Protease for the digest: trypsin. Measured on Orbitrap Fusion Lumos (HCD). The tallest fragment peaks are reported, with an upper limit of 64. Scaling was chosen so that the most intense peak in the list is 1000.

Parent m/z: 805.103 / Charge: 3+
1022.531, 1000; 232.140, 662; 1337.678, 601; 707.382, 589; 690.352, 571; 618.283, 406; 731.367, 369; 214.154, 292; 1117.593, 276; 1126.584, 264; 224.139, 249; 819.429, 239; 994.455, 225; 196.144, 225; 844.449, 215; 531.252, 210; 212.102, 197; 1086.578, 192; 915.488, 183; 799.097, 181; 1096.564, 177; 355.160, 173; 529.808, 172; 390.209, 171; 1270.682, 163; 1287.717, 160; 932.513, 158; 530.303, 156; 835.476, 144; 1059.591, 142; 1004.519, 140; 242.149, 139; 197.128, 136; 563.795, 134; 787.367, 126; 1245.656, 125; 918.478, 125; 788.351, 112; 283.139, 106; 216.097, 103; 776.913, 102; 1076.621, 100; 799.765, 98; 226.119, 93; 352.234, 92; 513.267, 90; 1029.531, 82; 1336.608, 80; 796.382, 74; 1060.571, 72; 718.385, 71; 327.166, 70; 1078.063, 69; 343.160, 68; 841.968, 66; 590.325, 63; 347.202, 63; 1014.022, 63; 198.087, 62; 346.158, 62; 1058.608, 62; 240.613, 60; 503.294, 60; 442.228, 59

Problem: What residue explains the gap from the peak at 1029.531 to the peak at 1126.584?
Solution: For a gap of 97.053, the match is proline (P), with residue mass 97.053.

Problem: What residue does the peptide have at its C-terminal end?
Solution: It is arginine (R).

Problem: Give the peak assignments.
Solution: 232.140 is y2; 531.252 is y5; 618.283 is y6; 731.367 is y7; 844.449 is y8; 915.488 is y9; 1029.531 is y10; 1126.584 is y11; 563.795 is y11^2+; 1337.678 is y13; 1022.531 is y20^2+; 1086.578 is y21^2+; 242.149 is b2; 1076.621 is b10; 1287.717 is b12; 841.968 is b16^2+; 1014.022 is y20-NH3^2+; 1078.063 is y21-NH3^2+; 224.139 is b2-H2O; 352.234 is b3-H2O; 1058.608 is b10-H2O; 1059.591 is b10-NH3; 529.808 is b10-H2O^2+; 530.303 is b10-NH3^2+; 1270.682 is b12-NH3; 776.913 is b15-NH3^2+; 214.154 is a2; 799.097 is p-H2O^3+; 212.102 is int. PN; 226.119 is int. PGA; 283.139 is int. PNA

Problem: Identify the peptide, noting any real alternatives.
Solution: QLKPGARPLDPNPNALLSPSDGR - firm, 99%

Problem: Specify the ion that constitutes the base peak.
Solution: The ion observed at m/z 1022.531 is y20^2+. It represents the last 20 residues (PGARPLDPNPNALLSPSDGR), charge 2+.